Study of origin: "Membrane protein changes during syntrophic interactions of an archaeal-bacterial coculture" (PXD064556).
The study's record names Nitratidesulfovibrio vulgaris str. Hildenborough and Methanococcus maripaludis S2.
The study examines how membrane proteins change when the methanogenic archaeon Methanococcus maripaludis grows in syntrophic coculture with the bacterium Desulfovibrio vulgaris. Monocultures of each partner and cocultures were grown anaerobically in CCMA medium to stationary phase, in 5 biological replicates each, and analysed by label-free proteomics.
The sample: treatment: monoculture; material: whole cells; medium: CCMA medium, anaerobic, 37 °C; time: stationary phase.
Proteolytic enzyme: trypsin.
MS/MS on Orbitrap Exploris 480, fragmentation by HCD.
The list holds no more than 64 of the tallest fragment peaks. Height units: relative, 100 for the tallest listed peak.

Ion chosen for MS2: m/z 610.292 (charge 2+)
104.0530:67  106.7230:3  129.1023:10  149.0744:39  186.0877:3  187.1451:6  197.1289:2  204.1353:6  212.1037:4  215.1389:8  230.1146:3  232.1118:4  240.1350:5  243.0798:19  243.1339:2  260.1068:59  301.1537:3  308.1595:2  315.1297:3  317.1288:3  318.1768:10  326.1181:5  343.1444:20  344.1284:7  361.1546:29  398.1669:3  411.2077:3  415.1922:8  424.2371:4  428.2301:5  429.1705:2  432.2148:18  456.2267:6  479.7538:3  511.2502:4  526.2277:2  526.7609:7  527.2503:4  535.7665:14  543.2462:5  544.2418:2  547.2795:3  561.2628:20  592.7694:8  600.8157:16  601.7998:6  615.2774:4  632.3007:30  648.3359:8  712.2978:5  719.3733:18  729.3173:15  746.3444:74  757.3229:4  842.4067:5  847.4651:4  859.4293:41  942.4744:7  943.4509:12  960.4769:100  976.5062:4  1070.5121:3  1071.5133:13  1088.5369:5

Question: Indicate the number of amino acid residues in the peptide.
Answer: 11 residues in total.

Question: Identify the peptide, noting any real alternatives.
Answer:
#1 MQTINAENNGK [very high]

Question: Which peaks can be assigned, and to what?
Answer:
204.14	y2
318.18	y3
561.26	y5
632.30	y6
746.34	y7
859.43	y8
960.48	y9
1088.54	y10
260.11	b2
361.15	b3
129.10	y1-H2O
301.15	y3-NH3
415.19	y4-NH3
544.24	y5-NH3
615.28	y6-NH3
729.32	y7-NH3
842.41	y8-NH3
942.47	y9-H2O
943.45	y9-NH3
1071.51	y10-NH3
535.77	y10-H2O++
243.08	b2-NH3
343.14	b3-H2O
344.13	b3-NH3
456.23	b4-H2O
232.11	a2
186.09	int. NA
187.15	int. TI-CO
197.13	int. TI-H2O
212.10	int. QT-H2O
215.14	int. TI
230.11	int. QT
315.13	int. NAE
429.17	int. NAEN
104.05	M immonium
Another precursor seems to contribute: ELEKATDAVSR/2 at m/z 609.82, with b2 243.13, y6 648.34, y7 719.37, y8 847.47, y9 976.51